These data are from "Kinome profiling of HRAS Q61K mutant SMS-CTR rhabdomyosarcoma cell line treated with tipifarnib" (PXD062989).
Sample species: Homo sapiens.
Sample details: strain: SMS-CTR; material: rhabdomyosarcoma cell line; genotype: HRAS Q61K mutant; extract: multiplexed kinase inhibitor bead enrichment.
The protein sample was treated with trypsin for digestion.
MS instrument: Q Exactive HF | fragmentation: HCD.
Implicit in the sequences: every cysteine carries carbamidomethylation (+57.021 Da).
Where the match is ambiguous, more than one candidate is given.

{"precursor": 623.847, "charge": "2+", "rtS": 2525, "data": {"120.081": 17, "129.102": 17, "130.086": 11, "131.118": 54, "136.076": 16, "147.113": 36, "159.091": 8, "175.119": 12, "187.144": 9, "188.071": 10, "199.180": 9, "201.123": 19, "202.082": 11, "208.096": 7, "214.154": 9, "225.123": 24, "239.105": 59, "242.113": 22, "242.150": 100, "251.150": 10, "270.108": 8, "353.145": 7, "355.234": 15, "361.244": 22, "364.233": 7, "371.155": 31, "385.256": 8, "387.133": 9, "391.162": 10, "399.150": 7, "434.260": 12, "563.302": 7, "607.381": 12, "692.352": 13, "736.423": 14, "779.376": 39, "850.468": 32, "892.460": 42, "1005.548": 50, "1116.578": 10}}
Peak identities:
147.113	y1
434.260	y4
563.302	y5
779.376	y7
892.460	y8
1005.548	y9
242.150	b2
355.234	b3
129.102	y1-18
130.086	y1-17
1116.578	y10-17
225.123	b2-17
214.154	a2
201.123	int. LS
Best candidate: LQILSEETSVK
Confidence: very high, 99%
Chemical formula: C54H95N13O20 | Bonds covered: 6 of 10 | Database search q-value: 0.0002 | Taxon: Homo sapiens | Termini: one end was not made by the enzyme